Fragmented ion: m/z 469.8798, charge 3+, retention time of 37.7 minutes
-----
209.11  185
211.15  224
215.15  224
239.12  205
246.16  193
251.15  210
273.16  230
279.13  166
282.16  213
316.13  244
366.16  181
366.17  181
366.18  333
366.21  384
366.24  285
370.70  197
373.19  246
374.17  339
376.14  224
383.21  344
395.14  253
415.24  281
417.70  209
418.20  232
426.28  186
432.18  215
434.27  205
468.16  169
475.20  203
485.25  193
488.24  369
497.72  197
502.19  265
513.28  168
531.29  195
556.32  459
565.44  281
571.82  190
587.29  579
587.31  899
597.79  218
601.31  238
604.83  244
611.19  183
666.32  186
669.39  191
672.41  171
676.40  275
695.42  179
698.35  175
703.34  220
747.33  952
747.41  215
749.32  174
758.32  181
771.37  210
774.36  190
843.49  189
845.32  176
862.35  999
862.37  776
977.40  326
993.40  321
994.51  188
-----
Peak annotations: {"y3-NH3+": 366.18, "y6++": 374.17, "y3+": 383.21, "b4+": 415.24, "int(C[Carbamidomethyl]GFH)": 502.19, "y5+": 587.31, "y6+": 747.33, "y7+": 862.37, "y8+": 993.40}
Sequences that fit:
#1 PAVFMDC[Carbamidomethyl]GFHAR | fair, 70%

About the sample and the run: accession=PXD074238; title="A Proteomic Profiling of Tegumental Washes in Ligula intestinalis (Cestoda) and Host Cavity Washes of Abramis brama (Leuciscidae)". The study characterises the host–parasite interface between Ligula intestinalis plerocercoids and their fish host, the common bream. Proteomes of tegumental washes from the parasite surface and of body cavity washes from infected and uninfected bream were compared, with each sample run in duplicate. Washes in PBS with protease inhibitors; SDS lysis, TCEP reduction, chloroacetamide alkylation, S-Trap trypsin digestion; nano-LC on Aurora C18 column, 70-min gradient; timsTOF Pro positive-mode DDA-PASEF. Recorded for this sample: extract: PBS wash with protease inhibitors. Enzyme used for proteolysis: trypsin. MS/MS acquired on timsTOF Pro.